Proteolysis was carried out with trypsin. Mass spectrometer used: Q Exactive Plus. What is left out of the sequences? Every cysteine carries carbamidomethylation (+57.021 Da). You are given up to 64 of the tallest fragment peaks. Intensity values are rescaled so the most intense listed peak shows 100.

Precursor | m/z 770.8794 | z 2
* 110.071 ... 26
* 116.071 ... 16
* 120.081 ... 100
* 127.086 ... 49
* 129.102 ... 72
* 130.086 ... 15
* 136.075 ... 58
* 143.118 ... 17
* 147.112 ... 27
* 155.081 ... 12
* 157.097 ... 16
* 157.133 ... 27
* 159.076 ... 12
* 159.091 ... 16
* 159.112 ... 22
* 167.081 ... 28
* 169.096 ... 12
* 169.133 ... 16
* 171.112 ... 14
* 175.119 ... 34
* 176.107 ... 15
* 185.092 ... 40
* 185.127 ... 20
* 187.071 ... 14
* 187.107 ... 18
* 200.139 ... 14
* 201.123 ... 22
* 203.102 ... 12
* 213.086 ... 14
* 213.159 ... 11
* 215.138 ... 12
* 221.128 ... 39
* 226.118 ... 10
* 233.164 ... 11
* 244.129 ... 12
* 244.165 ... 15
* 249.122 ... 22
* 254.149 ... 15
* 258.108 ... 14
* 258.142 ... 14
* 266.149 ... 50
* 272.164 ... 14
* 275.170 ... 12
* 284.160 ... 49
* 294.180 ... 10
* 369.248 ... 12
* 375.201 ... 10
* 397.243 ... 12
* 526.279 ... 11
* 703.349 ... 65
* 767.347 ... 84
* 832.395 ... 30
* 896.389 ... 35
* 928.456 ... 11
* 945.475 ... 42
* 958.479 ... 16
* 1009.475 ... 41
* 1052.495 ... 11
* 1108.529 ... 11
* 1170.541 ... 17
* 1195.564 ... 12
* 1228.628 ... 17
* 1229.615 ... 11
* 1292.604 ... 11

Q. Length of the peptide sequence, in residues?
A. The peptide is 14 residues long.

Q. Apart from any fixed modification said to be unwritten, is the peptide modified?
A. Yes, namely oxidation on M12.

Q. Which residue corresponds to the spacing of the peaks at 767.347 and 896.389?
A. It works out to 129.042, which fits glutamate (E) (residue mass 129.043).

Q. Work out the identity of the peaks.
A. 175.12 = y1 +R, 767.35 = y7, 896.39 = y8 +E, 1009.48 = y9 +I, 1108.53 = y10 +V, 1195.56 = y11 +S, 1292.60 = y12 +P, 249.12 = b2 +FT, 958.48 = b9, 703.35 = y7-CH4SO, 832.40 = y8-CH4SO, 945.48 = y9-CH4SO, 1228.63 = y12-CH4SO, 221.13 = a2, 266.15 = int PSV-H2O, 284.16 = int PSV, 397.24 = int PSVI, 120.08 = Imm-F

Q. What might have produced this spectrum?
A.
1. FTPSVIEPSFGM[Oxidation]GR - 0.99

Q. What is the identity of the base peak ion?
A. Peak at m/z 120.081, assigned Imm-F: the immonium ion of phenylalanine.